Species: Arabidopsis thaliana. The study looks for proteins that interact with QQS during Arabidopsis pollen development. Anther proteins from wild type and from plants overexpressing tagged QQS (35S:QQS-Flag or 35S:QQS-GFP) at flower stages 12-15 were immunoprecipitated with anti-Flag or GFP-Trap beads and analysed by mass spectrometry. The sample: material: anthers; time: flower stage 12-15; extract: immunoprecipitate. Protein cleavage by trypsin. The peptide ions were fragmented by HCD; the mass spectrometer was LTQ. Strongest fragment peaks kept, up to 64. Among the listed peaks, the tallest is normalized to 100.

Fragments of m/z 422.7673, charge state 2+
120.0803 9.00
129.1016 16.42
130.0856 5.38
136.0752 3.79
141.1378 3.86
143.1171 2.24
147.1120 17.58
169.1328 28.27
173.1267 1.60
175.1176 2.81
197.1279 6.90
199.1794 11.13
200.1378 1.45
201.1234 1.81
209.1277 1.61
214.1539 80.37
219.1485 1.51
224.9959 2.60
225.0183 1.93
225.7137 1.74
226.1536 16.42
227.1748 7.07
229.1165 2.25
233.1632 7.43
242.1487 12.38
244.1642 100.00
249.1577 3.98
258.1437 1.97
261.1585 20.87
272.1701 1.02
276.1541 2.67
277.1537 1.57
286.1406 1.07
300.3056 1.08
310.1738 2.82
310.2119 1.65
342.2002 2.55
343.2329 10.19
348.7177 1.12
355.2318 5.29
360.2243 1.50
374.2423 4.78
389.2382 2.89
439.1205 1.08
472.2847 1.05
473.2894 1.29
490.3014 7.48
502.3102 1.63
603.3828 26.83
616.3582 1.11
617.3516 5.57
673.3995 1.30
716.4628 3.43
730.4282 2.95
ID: (+57.02)-AILFVPK
Confidence: very likely, 90%
Modified residues: carbamidomethylation on the N-terminus | Chemical formula: C42H69N9O9 | Monoisotopic mass: 843.5218 Da | Error: -2.1 ppm | Share of listed intensity explained: 85% | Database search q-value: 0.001 | Order not shown by the fragments: none
Ions assigned: {"y1": 147.11, "y2": 244.16, "y3": 343.23, "y4": 490.30, "y5": 603.38, "y6": 716.46, "b2": 242.15, "b3": 355.23, "y1-18": 129.10, "y1-17": 130.09, "y2-18": 226.15, "a2": 214.15, "VP-28 internal": 169.13, "VP internal": 197.13, "IL-28 internal": 199.18, "IL internal": 227.17, "LF-28 internal": 233.16, "LF internal": 261.16, "LFV internal": 360.22, "ILF internal": 374.24, "imm F": 120.08}